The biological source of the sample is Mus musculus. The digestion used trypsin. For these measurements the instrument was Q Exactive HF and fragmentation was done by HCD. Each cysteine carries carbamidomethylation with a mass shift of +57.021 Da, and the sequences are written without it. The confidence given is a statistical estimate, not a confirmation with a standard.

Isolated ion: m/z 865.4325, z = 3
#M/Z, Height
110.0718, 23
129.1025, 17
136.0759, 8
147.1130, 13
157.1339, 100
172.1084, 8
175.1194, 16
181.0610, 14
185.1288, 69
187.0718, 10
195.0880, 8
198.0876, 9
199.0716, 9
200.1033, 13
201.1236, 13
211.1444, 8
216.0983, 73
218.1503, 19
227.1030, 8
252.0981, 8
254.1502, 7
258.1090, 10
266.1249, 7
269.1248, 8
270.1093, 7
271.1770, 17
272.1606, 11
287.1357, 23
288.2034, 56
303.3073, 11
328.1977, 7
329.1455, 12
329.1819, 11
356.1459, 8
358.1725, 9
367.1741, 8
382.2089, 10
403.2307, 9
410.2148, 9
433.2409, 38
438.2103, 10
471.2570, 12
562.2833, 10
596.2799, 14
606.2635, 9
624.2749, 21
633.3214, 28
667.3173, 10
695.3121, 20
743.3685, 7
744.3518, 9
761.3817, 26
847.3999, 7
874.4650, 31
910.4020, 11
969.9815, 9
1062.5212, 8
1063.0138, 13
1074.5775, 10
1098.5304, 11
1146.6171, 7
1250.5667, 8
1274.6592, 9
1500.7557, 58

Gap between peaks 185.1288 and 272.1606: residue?
The gap is 87.0318, which matches serine (S), residue mass 87.0320.

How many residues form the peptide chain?
26 residues long.

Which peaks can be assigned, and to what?
imm(H)	110.0718
y1-H2O	129.1025
y1	147.1130
a2	157.1339
int(QA-CO)	172.1084
b2	185.1288
int(GE)	187.0718
int(GH)	195.0880
int(SQ-H2O)	198.0876
int(QA)	200.1033
y2-NH3	201.1236
int(SQ)	216.0983
y2	218.1503
int(PE)	227.1030
b3-H2O	254.1502
int(AGE)	258.1090
int(AGH)	266.1249
int(SQA-H2O)	269.1248
b3	272.1606
int(SQA)	287.1357
y3-H2O	328.1977
int(QAE)	329.1455
y3-NH3	329.1819
int(PEE)	356.1459
int(TAGH)	367.1741
b4-H2O	382.2089
y4	433.2409
b5	471.2570
y5	562.2833
y6	633.3214
y7-H2O	743.3685
y7-NH3	744.3518
y7	761.3817
y8	874.4650
y21++	1062.5212
y21++ isotope	1063.0138
y10	1074.5775
y12	1274.6592
y14	1500.7557

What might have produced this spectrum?
ALSQAGEATAGHPEEATVIQAESQAK (0.99)

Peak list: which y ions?
y1, y2, y4, y5, y6, y7, y8, y10, y12, y14 and y21.

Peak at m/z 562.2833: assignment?
m/z 562.2833 is due to y5, that is, the last 5 residues (ESQAK), charge 1+.